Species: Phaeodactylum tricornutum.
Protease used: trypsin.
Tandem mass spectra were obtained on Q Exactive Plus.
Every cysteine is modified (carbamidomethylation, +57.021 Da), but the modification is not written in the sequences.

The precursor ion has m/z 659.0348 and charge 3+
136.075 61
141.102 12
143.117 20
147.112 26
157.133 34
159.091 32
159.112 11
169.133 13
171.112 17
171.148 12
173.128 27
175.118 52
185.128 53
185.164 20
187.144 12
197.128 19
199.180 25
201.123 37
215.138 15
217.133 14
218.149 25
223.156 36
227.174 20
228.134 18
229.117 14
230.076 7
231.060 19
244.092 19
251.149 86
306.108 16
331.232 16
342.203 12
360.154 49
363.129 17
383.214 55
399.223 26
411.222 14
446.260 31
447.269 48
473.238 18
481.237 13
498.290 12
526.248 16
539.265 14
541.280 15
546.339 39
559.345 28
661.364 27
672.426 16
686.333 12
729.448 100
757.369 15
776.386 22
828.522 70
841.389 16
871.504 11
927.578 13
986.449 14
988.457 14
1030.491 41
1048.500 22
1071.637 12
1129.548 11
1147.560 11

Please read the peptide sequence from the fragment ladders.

The 3+ precursor at m/z 659.0348 corresponds to a neutral mass of 1974.083 Da.

The y ladder begins at 19.018 (water plus a proton) and is read from the C-terminus:
y1 147.112: +128.094 = K
y2 218.149: +71.037 = A
y3 331.232: +113.083 = L/I
y4 446.260: +115.028 = D
y5 559.345: +113.085 = L/I
y6 672.426: +113.081 = L/I
y7 729.448: +57.022 = G
y8 828.522: +99.074 = V
y9 927.578: +99.056 = V
y11 1071.637: +144.059 = perhaps G + S (order unknown)
Delta mass, final y ion to intact peptide (MH+): 903.45 = a gap (residues unknown)

Series: b; read from: N-terminus; start: a proton (1.007):
b2 251.149: +250.142 = perhaps H + L/I (order unknown)
b4 447.269: +196.120 = perhaps P + V (order unknown)
b5 546.339: +99.070 = V
b6 661.364: +115.025 = D
b7 776.386: +115.022 = D
b 1048.500: +272.114 = a gap (residues unknown)
b 1147.560: +99.060 = V

Given the precursor mass, the b ion at 776.386 and the y ion at 1071.637 break bonds that are 128.07 apart: Q

Reading, N- to C-terminus: (250.142 Da)(196.120 Da)VDDQ(144.059 Da)VVGLLDLAK (unresolved stretches are given as masses). L stands for leucine or isoleucine, which have the same mass.

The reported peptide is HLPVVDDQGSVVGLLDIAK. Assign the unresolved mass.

250.142: HL, 250.143 by calculation
196.120: PV, 196.121 by calculation
144.059: GS, 144.053 by calculation
Calculated mass 1974.079 Da; observed 1974.083 Da.

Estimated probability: 99%
Fragment matches: y7 = 729.448; b2 = 251.149; y8 = 828.522; internal IA = 185.128; b4 = 447.269; b10-H2O = 1030.491; b5 = 546.339; y2-NH3 = 201.123; a2 = 223.156; internal IA-CO = 157.133; y4 = 446.260; y5 = 559.345; b6 = 661.364; internal GLLD = 399.223; y1 = 147.112; y2 = 218.149; internal LL-CO = 199.180; b7 = 776.386; b10 = 1048.500; internal LL = 227.174; internal GL-CO = 143.117; internal DD = 231.060; internal PV = 197.128; internal DQ = 244.092; internal GL = 171.112; y3 = 331.232; y6 = 672.426; internal PVVDD = 526.248; internal PVVD = 411.222; internal LD = 229.117; b9^2 = 481.237; y9 = 927.578; internal PV-CO = 169.133; y11 = 1071.637; internal LLD = 342.203; b11 = 1147.560; b11-H2O = 1129.548